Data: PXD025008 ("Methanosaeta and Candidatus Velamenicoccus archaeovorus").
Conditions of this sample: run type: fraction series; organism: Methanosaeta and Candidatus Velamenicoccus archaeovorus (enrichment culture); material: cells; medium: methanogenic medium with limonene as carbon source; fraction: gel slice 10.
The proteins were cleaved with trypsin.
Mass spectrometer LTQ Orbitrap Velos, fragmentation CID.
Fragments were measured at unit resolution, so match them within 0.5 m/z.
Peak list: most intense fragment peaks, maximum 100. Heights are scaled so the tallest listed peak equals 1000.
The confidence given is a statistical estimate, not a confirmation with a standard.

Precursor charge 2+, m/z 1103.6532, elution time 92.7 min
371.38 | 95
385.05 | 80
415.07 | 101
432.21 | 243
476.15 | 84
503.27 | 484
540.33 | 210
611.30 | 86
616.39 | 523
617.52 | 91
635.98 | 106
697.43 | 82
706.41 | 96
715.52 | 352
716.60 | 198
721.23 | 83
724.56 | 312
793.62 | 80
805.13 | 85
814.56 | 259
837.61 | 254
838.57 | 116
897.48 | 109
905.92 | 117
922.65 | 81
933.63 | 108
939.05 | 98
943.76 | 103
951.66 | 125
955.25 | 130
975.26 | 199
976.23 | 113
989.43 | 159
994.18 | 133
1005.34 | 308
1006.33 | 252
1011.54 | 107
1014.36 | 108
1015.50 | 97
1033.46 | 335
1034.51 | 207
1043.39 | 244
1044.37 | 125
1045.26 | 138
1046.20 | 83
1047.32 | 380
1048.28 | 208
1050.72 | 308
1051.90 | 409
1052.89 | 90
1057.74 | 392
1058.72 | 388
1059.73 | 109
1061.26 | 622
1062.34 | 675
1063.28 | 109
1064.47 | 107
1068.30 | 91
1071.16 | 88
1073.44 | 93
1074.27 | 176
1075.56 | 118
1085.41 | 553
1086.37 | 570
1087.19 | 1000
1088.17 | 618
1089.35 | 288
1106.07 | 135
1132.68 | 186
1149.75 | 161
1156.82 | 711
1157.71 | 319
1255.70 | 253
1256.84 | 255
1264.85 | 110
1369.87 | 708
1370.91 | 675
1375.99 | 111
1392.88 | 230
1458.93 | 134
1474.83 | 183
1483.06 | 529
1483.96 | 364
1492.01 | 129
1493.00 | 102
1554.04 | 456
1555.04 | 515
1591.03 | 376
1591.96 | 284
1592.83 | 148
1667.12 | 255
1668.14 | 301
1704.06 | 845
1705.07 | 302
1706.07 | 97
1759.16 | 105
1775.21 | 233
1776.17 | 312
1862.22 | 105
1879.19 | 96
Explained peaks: 432.21 is y(4)+, 503.27 is y(5)+, 616.39 is y(6)+, 715.52 is y(7)+, 814.56 is y(8)+, 943.76 is y(9)+, 1057.74 is y(10)+, 1156.82 is y(11)+, 1255.70 is y(12)+, 1369.87 is y(13)+, 1483.06 is y(14)+, 1554.04 is y(15)+, 1667.12 is y(16)+, 1068.30 is y(21)++, 540.33 is b(6)+, 724.56 is b(8)+, 837.61 is b(9)+, 951.66 is b(10)+, 1050.72 is b(11)+, 1149.75 is b(12)+, 1392.88 is b(14)+, 1492.01 is b(15)+, 1591.03 is b(16)+, 1704.06 is b(17)+, 1775.21 is b(18)+, 1862.22 is b(19)+, 697.43 is y(7)-H2O+, 706.41 is b(8)-H2O+, 933.63 is b(10)-H2O+, 1132.68 is b(12)-NH3+, 1375.99 is b(14)-NH3+, 1474.83 is b(15)-NH3+, 617.52 is y(6)+ isotope, 716.60 is y(7)+ isotope, 838.57 is b(9)+ isotope, 1157.71 is y(11)+ isotope, 1370.91 is y(13)+ isotope, 1483.96 is y(14)+ isotope, 1493.00 is b(15)+ isotope, 1555.04 is y(15)+ isotope, 1591.96 is b(16)+ isotope, 1668.14 is y(16)+ isotope, 1705.07 is b(17)+ isotope, 1776.17 is b(18)+ isotope
Interpretation: ALGAQVIALNVVNEVVIASAVR
Confidence: 99%
Runners-up: none in contention
Modifications: none
Matched intensity: 53%
Backbone bonds with an ion: 15 of 21
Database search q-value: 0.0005
Measured neutral mass: 2205.292 Da